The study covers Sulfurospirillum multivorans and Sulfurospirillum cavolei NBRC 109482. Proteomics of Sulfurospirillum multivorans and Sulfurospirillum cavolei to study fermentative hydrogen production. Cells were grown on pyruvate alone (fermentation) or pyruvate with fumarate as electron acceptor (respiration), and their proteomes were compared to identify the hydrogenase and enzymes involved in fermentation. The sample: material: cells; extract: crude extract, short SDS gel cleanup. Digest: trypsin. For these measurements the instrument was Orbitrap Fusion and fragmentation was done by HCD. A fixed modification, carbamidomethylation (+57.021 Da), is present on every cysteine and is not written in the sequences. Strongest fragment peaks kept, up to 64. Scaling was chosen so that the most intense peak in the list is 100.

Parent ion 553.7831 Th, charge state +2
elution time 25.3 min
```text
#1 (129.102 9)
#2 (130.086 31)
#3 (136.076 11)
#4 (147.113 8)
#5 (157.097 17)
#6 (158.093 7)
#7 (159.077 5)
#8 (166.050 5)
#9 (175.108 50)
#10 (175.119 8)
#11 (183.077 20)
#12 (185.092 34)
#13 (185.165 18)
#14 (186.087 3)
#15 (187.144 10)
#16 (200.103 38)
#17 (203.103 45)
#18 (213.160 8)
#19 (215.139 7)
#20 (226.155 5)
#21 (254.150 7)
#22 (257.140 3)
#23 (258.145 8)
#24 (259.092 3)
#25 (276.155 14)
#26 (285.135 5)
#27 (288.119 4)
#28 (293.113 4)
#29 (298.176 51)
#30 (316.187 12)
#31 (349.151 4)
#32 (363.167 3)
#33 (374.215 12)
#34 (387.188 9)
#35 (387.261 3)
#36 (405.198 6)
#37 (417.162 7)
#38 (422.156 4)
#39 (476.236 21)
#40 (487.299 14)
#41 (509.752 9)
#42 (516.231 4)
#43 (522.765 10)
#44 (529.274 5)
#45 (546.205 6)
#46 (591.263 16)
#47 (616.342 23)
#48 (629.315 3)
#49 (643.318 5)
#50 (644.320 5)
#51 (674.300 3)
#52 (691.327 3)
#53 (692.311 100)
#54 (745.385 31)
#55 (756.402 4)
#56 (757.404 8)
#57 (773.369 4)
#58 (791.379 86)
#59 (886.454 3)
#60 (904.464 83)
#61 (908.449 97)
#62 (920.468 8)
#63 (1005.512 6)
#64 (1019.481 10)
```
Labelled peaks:
y(1): 147.113
y(2): 276.155
y(3): 405.198
y(4): 476.236
y(5): 591.263
y(6): 692.311
y(7): 791.379
y(8): 904.464
y(9): 1005.512
b(2): 203.103
b(3): 316.187
y(1)-H2O: 129.102
y(1)-NH3: 130.086
y(2)-H2O: 258.145
y(3)-H2O: 387.188
y(6)-H2O: 674.300
y(7)-H2O: 773.369
y(8)-H2O: 886.454
b(2)-H2O: 185.092
b(3)-H2O: 298.176
a(2): 175.108
int LV-CO: 185.165
int TL-CO: 187.144
int LV: 213.160
int TL: 215.139
int EE: 259.092
int TDA: 288.119
int TDAE: 417.162
Sequence: TTLVTDAEEK
P(correct): 0.99
Modifications: none
Chemical formula: C46H79N11O20
Explained intensity: 62%
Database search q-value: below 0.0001
Observed mass: 1105.552 Da
Stretches of unproven order: none